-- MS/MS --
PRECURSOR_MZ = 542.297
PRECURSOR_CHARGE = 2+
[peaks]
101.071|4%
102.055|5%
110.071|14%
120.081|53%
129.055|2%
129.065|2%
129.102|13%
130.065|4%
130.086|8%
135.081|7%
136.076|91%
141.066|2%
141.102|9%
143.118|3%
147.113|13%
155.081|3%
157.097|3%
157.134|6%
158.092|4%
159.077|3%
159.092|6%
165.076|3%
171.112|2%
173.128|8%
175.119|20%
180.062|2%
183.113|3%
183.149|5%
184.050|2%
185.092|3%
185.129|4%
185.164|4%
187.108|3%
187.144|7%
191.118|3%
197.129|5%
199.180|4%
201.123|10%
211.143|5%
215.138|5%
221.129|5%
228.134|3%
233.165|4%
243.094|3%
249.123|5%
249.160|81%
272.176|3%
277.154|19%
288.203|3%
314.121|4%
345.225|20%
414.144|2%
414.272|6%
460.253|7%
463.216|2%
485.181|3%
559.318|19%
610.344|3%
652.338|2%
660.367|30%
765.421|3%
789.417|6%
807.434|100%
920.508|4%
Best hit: YIFTVDVAR
How sure: high
Theoretical neutral mass: 1082.5760 Da
Protein: Cystatin C (amyloid angiopathy and cerebral hemorrhage) (cst3, B8A4C9)
Protein positions: 73-81
Measured neutral mass: 1082.579 Da
Stretches of unproven order: Y1-I2, V7-A8
Ion assignments: y1 = 175.119; y3 = 345.225; y4 = 460.253; y5 = 559.318; y6 = 660.367; y7 = 807.434; b2 = 277.154; y1-NH3 = 158.092; a2 = 249.160; int(VA-CO) = 143.118; int(VA) = 171.112; int(TV-CO) = 173.128; int(TV-H2O) = 183.113; int(TV) = 201.123; int(FT-CO) = 221.129; int(FT) = 249.123; int(FTVD) = 463.216; immonium F = 120.081; immonium Y = 136.076

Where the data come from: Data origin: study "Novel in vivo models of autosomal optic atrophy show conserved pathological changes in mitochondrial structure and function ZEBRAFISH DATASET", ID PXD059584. Sample source (organism): Danio rerio. Conditions of this sample: material: larval heads. For digestion, trypsin was used. Measurements were performed with Q Exactive as the instrument. Multiply charged fragments may be listed at their singly charged m/z, since the data were charge-deconvoluted.